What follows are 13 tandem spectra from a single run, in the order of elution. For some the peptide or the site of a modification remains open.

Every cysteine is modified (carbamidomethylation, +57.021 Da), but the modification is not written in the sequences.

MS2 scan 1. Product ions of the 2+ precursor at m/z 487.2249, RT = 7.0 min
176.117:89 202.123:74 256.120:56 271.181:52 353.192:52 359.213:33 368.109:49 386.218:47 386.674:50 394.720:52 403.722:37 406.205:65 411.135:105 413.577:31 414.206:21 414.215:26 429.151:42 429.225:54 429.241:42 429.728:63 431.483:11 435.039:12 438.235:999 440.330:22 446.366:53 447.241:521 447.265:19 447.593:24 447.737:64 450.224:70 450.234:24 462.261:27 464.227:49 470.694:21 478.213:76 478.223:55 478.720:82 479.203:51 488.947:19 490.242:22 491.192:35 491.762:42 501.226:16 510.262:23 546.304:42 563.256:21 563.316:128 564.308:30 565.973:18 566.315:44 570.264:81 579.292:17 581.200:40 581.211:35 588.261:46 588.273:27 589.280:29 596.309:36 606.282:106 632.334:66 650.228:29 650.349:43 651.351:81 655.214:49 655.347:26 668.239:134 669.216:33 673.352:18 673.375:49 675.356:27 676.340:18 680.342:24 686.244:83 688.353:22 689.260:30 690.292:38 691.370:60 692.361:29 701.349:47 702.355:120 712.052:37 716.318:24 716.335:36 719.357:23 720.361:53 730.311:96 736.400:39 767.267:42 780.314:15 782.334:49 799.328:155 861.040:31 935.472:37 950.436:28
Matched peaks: 271.181 is y2-NH3, 394.720 is y7-H3PO4^2, 411.135 is b3, 414.206 is b4-H3PO4, 438.235 is precursor-H3PO4^2, 462.261 is y4, 478.223 is precursor-H2O^2, 478.720 is precursor-NH3^2, 563.316 is y5, 581.211 is b5-H2O, 588.273 is b6-H3PO4, 632.334 is y6-H3PO4, 668.239 is b6-H2O, 669.216 is b6-NH3, 686.244 is b6, 701.349 is b7-H3PO4, 730.311 is y6, 799.328 is b7
Best candidate: SRS[Phospho]TSSLR - 0.90; alternatively S[Phospho]RSTSSLR - 0.10
Positional isomers that this scan does not fully resolve.
Theoretical neutral mass: 972.4390 Da | Intensity explained: 38% | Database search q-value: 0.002 | Residues whose order the peaks leave open: S1-R2

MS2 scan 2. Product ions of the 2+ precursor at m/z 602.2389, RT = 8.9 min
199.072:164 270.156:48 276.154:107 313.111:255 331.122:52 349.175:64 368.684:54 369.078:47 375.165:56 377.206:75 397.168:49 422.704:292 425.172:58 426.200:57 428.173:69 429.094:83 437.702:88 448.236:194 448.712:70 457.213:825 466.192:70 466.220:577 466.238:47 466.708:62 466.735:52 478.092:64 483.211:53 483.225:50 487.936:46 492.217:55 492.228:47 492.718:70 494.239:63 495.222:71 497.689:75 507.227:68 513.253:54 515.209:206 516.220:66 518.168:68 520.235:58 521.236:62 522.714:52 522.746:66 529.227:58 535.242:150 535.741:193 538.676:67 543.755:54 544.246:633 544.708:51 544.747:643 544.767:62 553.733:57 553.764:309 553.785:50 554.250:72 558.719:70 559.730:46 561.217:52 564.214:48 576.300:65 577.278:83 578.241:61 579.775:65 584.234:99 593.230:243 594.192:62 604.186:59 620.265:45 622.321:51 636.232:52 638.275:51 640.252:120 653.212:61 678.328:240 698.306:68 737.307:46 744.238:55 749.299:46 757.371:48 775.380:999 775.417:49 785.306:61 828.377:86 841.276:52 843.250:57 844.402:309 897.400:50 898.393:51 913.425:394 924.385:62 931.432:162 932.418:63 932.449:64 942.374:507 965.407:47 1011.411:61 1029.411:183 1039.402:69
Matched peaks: 276.154 is y2, 331.122 is b4-H3PO4, 377.206 is y3, 422.704 is y8-H3PO4^2, 428.173 is b5-H3PO4, 429.094 is b4, 448.236 is y4, 466.220 is y9-H3PO4^2, 515.209 is y9^2, 529.227 is b6-H3PO4, 558.719 is y10^2, 577.278 is y5, 593.230 is precursor-H2O^2, 678.328 is y6, 757.371 is y7-H2O, 775.380 is y7, 844.402 is y8-H3PO4, 924.385 is y8-H2O, 931.432 is y9-H3PO4, 942.374 is y8, 1011.411 is y9-H2O, 1029.411 is y9
Best candidate: SSSS[Phospho]PTEATEK - 0.99
Theoretical neutral mass: 1202.4704 Da | Intensity explained: 38% | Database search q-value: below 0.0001 | Residues whose order the peaks leave open: E10-K11

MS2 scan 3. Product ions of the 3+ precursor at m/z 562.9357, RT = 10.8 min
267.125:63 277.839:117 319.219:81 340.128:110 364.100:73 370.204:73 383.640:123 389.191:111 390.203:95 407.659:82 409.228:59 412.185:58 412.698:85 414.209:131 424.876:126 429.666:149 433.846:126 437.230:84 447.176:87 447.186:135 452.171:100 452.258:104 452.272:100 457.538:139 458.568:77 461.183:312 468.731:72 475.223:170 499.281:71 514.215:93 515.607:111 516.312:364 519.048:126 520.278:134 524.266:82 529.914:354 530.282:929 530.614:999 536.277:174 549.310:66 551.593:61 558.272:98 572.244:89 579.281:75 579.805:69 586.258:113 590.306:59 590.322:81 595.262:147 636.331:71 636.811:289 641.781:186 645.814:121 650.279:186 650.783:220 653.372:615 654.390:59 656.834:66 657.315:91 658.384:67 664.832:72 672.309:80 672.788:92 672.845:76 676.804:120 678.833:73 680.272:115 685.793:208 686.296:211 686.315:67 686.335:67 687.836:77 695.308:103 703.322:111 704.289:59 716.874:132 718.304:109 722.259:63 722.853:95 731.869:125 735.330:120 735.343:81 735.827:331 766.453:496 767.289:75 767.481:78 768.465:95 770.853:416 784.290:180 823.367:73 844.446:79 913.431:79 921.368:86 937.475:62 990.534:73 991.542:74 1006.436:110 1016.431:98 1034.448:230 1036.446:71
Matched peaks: 340.128 is b6-H2O^2, 364.100 is b3-NH3, 370.204 is internal QAVA, 383.640 is b7-H2O^2, 452.171 is b8-H2O^2, 452.258 is y8^2, 461.183 is b8^2, 468.731 is b9-H3PO4^2, 499.281 is y5-NH3, 516.312 is y5, 530.282 is precursor-H3PO4^3, 530.614 is precursor-H3PO4^3 iso1, 586.258 is b10^2, 636.811 is b12-H3PO4^2, 641.781 is b11-NH3^2, 650.279 is b11^2, 650.783 is b11^2 iso1, 653.372 is y6, 676.804 is b12-H2O^2, 685.793 is b12^2, 686.296 is b12^2 iso1, 686.315 is b7-H3PO4, 686.335 is b13-H3PO4^2, 716.874 is y14-H3PO4^2, 735.330 is b13^2, 766.453 is y7, 770.853 is b14^2, 784.290 is b7, 823.367 is b8-H3PO4, 921.368 is b8, 990.534 is y9, 991.542 is y9 iso1, 1006.436 is a9, 1016.431 is b9-H2O, 1034.448 is b9
Best candidate: RGS[Phospho]NTTSHLHQAVAK - 0.80; alternatively RGSNT[Phospho]TSHLHQAVAK - 0.15
Positional isomers that this scan does not fully resolve.

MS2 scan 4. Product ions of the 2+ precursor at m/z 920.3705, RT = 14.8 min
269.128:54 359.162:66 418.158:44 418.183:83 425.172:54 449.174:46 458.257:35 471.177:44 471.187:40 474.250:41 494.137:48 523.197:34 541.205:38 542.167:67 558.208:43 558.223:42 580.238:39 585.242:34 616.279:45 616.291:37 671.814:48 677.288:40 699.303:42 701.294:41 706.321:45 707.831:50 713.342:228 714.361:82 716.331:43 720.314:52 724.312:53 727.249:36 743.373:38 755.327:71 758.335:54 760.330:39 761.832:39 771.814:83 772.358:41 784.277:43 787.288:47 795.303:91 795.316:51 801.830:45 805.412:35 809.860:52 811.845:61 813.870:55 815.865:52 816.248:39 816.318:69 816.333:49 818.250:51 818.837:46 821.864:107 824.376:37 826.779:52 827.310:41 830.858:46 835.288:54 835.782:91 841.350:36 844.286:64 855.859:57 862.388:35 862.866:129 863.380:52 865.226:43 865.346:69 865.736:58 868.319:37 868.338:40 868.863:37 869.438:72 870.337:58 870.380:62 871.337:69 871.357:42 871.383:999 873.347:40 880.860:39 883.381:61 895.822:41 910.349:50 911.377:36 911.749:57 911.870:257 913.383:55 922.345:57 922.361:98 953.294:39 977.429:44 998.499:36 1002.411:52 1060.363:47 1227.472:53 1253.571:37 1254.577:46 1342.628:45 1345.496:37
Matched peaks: 471.187 is b5-H3PO4, 558.208 is b6-H3PO4, 616.291 is y6, 671.814 is y13^2, 706.321 is y14-H3PO4^2, 713.342 is y7, 755.327 is y14^2, 813.870 is y16-H3PO4^2, 862.866 is y16^2, 869.438 is y8, 871.383 is precursor-H3PO4^2, 911.377 is precursor-H2O^2, 911.870 is precursor-NH3^2, 953.294 is b9-H2O, 998.499 is y9, 1253.571 is y12-H2O, 1254.577 is y12-NH3, 1342.628 is y13
Best candidate: DSQS[Phospho]ASGEERPPEADGK - 0.85; alternatively DS[Phospho]QSASGEERPPEADGK - 0.10; alternatively DSQSAS[Phospho]GEERPPEADGK - 0.05
Positional isomers that this scan does not fully resolve.
Theoretical neutral mass: 1838.7320 Da | Intensity explained: 35% | Residues whose order the peaks leave open: S2-Q3, A5-E8, P12-K17

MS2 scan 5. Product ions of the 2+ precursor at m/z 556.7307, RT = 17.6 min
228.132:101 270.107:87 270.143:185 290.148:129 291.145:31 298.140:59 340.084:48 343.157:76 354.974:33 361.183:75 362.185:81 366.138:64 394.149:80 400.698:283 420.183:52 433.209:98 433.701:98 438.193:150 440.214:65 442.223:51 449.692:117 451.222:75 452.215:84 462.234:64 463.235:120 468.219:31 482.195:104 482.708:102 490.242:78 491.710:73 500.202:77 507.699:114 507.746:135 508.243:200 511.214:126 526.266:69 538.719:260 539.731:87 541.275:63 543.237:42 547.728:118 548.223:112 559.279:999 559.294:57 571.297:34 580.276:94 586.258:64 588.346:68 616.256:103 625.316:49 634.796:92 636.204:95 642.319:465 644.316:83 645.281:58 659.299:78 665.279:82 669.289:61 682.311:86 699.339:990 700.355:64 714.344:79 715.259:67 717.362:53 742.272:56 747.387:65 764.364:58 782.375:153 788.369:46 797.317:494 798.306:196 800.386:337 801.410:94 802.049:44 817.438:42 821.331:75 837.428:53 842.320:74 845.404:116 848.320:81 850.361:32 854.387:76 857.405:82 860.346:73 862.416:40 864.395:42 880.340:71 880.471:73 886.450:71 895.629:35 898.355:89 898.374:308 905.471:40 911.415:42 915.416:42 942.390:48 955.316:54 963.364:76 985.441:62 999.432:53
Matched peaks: 290.148 is y2, 298.140 is b3-H2O, 361.183 is y3, 400.698 is y8-H3PO4^2, 449.692 is y8^2, 451.222 is y9-H3PO4^2, 462.234 is y4, 491.710 is y9-NH3^2, 500.202 is y9^2, 507.746 is precursor-H3PO4^2, 541.275 is y5-H2O, 547.728 is precursor-H2O^2, 548.223 is precursor-NH3^2, 559.279 is y5, 642.319 is y6-H3PO4, 699.339 is y7-H3PO4, 797.317 is y7, 800.386 is y8-H3PO4, 880.340 is y8-H2O, 898.374 is y8, 999.432 is y9
Best candidate: [Acetyl]-ATTGT[Phospho]PTADR - 0.98
Theoretical neutral mass: 1111.4547 Da | Intensity explained: 45% | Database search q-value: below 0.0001 | Residues whose order the peaks leave open: G4-T5, D9-R10

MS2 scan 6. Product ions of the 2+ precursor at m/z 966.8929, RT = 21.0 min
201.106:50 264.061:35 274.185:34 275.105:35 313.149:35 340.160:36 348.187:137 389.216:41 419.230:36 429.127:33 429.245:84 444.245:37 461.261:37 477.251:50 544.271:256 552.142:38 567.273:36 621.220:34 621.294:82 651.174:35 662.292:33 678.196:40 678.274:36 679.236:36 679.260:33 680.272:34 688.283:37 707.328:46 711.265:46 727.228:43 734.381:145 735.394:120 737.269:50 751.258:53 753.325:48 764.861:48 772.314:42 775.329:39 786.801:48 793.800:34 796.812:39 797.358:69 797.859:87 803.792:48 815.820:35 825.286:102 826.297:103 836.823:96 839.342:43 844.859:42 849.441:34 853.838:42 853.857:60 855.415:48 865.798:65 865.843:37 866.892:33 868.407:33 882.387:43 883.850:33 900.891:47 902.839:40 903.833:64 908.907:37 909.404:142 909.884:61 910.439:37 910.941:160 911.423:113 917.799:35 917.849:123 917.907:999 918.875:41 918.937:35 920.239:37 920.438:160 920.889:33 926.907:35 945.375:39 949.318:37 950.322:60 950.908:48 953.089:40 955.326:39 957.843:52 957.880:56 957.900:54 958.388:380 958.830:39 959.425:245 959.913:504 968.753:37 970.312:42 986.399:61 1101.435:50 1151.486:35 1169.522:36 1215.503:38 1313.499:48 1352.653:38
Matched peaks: 348.187 is y3, 429.245 is b4, 444.245 is y4-NH3, 461.261 is y4, 544.271 is b5, 621.294 is y5, 711.265 is b6, 734.381 is y6, 826.297 is b7, 836.823 is b14^2, 844.859 is b15-H3PO4^2, 853.857 is y15-H3PO4^2, 902.839 is y15^2, 917.907 is precursor-H3PO4^2, 955.326 is b8, 957.900 is precursor-H2O^2, 958.388 is precursor-NH3^2, 986.399 is b9-H3PO4, 1101.435 is b10-H3PO4
Best candidate: KKGDDS[Phospho]DEEDLCISNK - 0.99
Theoretical neutral mass: 1931.7820 Da | Intensity explained: 37% | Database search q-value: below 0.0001 | Residues whose order the peaks leave open: K2-D4, E9-D10, N15-K16

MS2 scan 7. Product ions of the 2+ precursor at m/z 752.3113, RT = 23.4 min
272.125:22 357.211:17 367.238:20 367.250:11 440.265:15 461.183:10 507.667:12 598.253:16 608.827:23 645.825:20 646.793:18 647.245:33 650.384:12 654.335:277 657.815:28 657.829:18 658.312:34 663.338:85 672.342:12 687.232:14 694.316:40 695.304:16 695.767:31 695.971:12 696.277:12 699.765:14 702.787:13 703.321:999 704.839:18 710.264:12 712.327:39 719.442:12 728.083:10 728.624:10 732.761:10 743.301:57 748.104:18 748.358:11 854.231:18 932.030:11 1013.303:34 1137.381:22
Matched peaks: 367.250 is b3, 440.265 is internal RPSV, 598.253 is y10-H3PO4^2, 646.793 is y11-H3PO4^2, 647.245 is y10^2, 687.232 is y5, 695.767 is y11^2, 703.321 is precursor-H3PO4^2, 743.301 is precursor-H2O^2, 854.231 is y6, 1137.381 is y9
Best candidate: IPRPSVS[Phospho]QGCS[Phospho]R - 0.75; alternatively IPRPS[Phospho]VSQGCS[Phospho]R - 0.15
Positional isomers that this scan does not fully resolve.

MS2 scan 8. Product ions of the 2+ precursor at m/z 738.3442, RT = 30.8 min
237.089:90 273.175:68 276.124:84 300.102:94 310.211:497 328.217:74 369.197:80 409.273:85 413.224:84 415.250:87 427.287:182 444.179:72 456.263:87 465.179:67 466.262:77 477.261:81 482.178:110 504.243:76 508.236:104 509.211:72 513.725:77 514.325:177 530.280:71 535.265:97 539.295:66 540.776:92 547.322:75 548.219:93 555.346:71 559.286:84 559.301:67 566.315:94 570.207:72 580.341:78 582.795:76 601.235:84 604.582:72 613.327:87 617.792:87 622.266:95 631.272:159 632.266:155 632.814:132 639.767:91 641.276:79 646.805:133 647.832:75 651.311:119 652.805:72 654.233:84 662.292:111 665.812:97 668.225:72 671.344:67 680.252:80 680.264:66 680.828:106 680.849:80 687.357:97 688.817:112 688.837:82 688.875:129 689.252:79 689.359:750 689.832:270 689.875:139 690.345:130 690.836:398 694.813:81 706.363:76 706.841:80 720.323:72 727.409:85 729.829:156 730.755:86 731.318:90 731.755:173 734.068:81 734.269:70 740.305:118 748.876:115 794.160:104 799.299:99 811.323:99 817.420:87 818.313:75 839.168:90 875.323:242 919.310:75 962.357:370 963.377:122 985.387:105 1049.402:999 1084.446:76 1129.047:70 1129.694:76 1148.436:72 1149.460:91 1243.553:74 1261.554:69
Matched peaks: 310.211 is b3-H2O, 328.217 is b3, 409.273 is b4-H2O, 427.287 is b4, 514.325 is b5, 622.266 is y13-H2O^2, 631.272 is y13^2, 632.814 is y14-H3PO4^2, 651.311 is y7, 689.359 is precursor-H3PO4^2, 720.323 is y8-H3PO4, 727.409 is b8-H3PO4, 729.829 is precursor-NH3^2, 818.313 is y8, 875.323 is y9, 962.357 is y10, 985.387 is y11-CH4SO, 1049.402 is y11, 1148.436 is y12, 1243.553 is y13-H2O, 1261.554 is y13
Best candidate: ITLVSSGS[Phospho]GTM[Oxidation]GAAK - 0.90; alternatively ITLVSSGSGT[Phospho]M[Oxidation]GAAK - 0.05
Positional isomers that this scan does not fully resolve.
Theoretical neutral mass: 1474.6739 Da | Intensity explained: 38% | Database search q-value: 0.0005 | Residues whose order the peaks leave open: I1-T2, G9-K15

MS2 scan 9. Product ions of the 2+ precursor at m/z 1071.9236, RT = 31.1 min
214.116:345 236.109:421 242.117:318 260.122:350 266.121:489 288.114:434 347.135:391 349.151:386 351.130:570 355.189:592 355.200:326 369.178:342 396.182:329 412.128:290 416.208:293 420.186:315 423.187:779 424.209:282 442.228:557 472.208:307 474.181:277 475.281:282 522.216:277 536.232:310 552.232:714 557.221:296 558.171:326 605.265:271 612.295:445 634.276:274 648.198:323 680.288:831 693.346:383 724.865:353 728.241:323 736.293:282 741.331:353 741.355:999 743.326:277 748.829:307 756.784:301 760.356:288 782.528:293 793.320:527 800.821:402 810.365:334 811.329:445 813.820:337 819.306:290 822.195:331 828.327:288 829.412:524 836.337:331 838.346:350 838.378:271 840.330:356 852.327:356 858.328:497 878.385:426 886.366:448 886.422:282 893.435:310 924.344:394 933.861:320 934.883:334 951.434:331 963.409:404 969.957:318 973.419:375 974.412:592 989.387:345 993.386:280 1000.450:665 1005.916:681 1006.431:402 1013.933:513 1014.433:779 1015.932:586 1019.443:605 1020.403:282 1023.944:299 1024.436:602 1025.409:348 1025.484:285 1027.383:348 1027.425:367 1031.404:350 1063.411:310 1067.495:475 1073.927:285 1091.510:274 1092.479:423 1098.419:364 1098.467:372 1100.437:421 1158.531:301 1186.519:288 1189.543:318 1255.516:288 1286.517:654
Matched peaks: 260.122 is b3, 355.200 is b4-H2O, 423.187 is y3, 442.228 is b5-H3PO4, 552.232 is y4, 680.288 is y5, 793.320 is y6-H2O, 811.329 is y6, 963.409 is y8-CH4SO, 1027.383 is b10-H2O, 1063.411 is precursor-NH3^2, 1098.419 is b11-H2O, 1286.517 is y11
Best candidate: SATLS[Phospho]STESTASEMQEEM[Oxidation]K - 0.45; alternatively SATLSST[Phospho]ESTASEMQEEM[Oxidation]K - 0.20; alternatively SATLSS[Phospho]TESTASEMQEEM[Oxidation]K - 0.20
Positional isomers that this scan does not fully resolve.

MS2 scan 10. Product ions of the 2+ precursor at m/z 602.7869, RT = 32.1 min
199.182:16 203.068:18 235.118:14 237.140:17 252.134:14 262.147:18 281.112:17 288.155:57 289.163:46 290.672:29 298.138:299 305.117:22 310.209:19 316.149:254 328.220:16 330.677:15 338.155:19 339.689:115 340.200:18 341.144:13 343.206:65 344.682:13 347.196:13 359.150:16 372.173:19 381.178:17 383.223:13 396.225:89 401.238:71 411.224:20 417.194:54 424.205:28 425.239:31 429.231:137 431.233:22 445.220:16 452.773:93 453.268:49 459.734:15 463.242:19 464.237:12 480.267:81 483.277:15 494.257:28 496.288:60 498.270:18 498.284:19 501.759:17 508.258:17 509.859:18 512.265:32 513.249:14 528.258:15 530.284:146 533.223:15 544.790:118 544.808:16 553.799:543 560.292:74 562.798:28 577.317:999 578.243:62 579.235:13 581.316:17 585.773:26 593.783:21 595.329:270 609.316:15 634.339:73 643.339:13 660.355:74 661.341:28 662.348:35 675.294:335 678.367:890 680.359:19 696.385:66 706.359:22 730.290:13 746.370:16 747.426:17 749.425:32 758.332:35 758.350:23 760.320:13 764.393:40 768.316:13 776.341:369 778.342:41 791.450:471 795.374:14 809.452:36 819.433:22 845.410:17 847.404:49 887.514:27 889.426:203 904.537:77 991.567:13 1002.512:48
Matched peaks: 203.068 is b2, 235.118 is internal PH, 288.155 is a3, 289.163 is y5-H3PO4^2, 298.138 is b3-H2O, 316.149 is b3, 328.220 is internal LIT, 338.155 is y5^2, 339.689 is y6-H3PO4^2, 343.206 is y3-H3PO4, 396.225 is y7-H3PO4^2, 401.238 is a4, 411.224 is b4-H2O, 429.231 is b4, 445.220 is y7^2, 452.773 is y8-H3PO4^2, 480.267 is y4-H3PO4, 496.288 is y9-H3PO4^2, 501.759 is y8^2, 512.265 is b5-H2O, 530.284 is b5, 553.799 is precursor-H3PO4^2, 577.317 is y5-H3PO4, 578.243 is y4, 593.783 is precursor-H2O^2, 609.316 is b6-H2O, 675.294 is y5, 678.367 is y6-H3PO4, 758.332 is y6-H2O, 764.393 is b7, 776.341 is y6, 791.450 is y7-H3PO4, 889.426 is y7, 904.537 is y8-H3PO4, 991.567 is y9-H3PO4, 1002.512 is y8
Best candidate: DSLITPHVS[Phospho]R - 0.99
Theoretical neutral mass: 1203.5649 Da | Intensity explained: 75% | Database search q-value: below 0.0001 | Residues whose order the peaks leave open: D1-S2, V8-R10

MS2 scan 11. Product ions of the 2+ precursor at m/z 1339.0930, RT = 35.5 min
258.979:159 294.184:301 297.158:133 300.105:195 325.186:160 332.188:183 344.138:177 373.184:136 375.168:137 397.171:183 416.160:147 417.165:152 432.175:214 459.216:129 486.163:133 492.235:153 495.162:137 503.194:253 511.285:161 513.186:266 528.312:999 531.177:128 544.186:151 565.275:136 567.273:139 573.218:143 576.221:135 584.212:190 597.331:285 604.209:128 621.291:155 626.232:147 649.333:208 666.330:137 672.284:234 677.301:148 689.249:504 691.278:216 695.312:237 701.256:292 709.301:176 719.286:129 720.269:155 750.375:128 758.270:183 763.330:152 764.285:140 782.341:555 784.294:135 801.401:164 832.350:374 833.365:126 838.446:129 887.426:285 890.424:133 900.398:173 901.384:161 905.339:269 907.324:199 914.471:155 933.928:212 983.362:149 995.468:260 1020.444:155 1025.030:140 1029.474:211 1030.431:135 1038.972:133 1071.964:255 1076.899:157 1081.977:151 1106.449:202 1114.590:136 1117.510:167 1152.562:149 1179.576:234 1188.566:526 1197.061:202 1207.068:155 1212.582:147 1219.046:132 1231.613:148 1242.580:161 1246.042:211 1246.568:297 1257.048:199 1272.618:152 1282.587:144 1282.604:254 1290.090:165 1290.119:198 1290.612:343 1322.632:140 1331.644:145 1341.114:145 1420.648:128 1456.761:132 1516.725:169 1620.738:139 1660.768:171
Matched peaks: 325.186 is internal PVQ, 332.188 is y3, 416.160 is internal APCS, 511.285 is y5-NH3, 513.186 is b5-H2O, 528.312 is y5, 531.177 is b5, 584.212 is b6-H2O, 597.331 is y6-H3PO4, 677.301 is y6-H2O, 689.249 is b7, 695.312 is y6, 758.270 is b8-H2O, 782.341 is y7, 905.339 is b9, 1020.444 is y9, 1025.030 is y21-H3PO4^2, 1029.474 is y20-H2O^2, 1117.510 is y22^2, 1188.566 is b24-H3PO4^2, 1197.061 is y24-H3PO4^2, 1212.582 is y11-H2O, 1246.042 is y24^2, 1257.048 is b25-H2O^2, 1290.119 is precursor-H3PO4^2, 1290.612 is precursor-H3PO4^2 iso1, 1331.644 is y12
Best candidate: DAPCSASSELSGPSTPLHTSS[Phospho]PVQGK - 0.85
Theoretical neutral mass: 2676.1738 Da | Intensity explained: 36% | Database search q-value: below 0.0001 | Residues whose order the peaks leave open: D1-A2, P3-C4, A6-S7, S8-E9, L10-S14, T15-L17, H18-T19, P22-V23, Q24-K26

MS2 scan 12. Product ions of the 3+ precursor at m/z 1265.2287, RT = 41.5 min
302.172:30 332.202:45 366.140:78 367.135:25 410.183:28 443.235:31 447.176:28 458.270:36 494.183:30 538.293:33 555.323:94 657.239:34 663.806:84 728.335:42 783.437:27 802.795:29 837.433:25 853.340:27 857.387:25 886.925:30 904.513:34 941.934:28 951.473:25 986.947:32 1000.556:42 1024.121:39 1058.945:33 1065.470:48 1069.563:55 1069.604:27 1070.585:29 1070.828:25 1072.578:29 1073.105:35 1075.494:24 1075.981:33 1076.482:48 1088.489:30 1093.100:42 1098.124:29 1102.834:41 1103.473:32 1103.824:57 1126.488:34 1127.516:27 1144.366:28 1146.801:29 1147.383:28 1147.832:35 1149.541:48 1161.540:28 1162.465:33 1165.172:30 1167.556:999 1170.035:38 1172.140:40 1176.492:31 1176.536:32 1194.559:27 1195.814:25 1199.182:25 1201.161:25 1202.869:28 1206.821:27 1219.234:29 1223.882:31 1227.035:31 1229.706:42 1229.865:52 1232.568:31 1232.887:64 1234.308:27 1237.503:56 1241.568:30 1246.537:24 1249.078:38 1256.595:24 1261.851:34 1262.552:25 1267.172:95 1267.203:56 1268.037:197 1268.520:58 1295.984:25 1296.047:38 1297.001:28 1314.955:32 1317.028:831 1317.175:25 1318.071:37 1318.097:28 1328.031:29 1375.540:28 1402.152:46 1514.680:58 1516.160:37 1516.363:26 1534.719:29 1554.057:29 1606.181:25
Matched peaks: 302.172 is b3, 663.806 is y11^2, 728.335 is y12^2, 1075.494 is y19^2, 1126.488 is b22^2, 1167.556 is y21-H2O^2, 1170.035 is b23^2, 1176.536 is y21^2, 1232.568 is precursor-H3PO4^3
Best candidate: SLTWPPSGS[Phospho]PSHAGTTPPENGLSEHPCETEQINAK - 0.30; alternatively SLTWPPSGSPSHAGTT[Phospho]PPENGLSEHPCETEQINAK - 0.10; alternatively SLTWPPSGSPS[Phospho]HAGTTPPENGLSEHPCETEQINAK - 0.05; alternatively SLTWPPS[Phospho]GSPSHAGTTPPENGLSEHPCETEQINAK - 0.05
Positional isomers that this scan does not fully resolve.

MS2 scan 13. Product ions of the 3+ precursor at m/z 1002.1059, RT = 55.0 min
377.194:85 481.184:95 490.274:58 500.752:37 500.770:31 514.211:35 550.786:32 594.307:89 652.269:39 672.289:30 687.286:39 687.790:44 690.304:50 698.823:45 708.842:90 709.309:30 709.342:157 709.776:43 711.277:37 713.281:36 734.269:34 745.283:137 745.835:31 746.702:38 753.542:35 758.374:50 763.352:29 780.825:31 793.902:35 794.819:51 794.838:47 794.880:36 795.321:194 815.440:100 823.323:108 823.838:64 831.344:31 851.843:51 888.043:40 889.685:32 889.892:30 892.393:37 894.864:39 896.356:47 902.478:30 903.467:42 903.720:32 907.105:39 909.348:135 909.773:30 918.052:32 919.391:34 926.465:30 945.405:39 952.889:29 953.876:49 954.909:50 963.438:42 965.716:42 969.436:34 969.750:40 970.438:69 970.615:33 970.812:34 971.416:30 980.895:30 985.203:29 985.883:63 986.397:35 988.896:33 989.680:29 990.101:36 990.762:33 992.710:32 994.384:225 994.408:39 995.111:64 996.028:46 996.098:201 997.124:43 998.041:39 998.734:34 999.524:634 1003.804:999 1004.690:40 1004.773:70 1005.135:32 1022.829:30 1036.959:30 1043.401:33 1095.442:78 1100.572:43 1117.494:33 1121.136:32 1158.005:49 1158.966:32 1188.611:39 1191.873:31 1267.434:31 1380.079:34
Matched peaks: 377.194 is y3, 481.184 is b4, 490.274 is y4, 550.786 is y10^2, 594.307 is y11^2, 708.842 is y14^2, 709.776 is b13^2, 745.283 is b14^2, 745.835 is b15-H3PO4^2, 758.374 is y15^2, 793.902 is y16^2, 794.819 is b15^2, 815.440 is y7, 823.323 is b16^2, 851.843 is b17^2, 902.478 is y8, 909.348 is b18^2, 952.889 is b19^2, 969.436 is precursor-H3PO4^3, 986.397 is b9, 994.384 is b20-H2O^2, 996.098 is precursor-H2O^3, 999.524 is y9, 1095.442 is b22^2, 1100.572 is y10, 1380.079 is b27^2
Best candidate: DMPHPLAGS[Phospho]SSEEAVGGDSTPSPDLLMAR - 0.35; alternatively DMPHPLAGSSS[Phospho]EEAVGGDSTPSPDLLMAR - 0.30; alternatively DMPHPLAGSS[Phospho]SEEAVGGDSTPSPDLLMAR - 0.30
Positional isomers that this scan does not fully resolve.

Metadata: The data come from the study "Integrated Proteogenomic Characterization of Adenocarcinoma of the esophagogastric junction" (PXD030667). The biological material was derived from Homo sapiens. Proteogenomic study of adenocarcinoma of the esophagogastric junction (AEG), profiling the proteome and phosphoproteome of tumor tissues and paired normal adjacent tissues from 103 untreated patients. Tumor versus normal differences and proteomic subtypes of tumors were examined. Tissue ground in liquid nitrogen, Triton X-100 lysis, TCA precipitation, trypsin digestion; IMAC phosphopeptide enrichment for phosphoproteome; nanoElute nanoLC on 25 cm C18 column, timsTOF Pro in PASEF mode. Enzymatic digestion was performed using trypsin.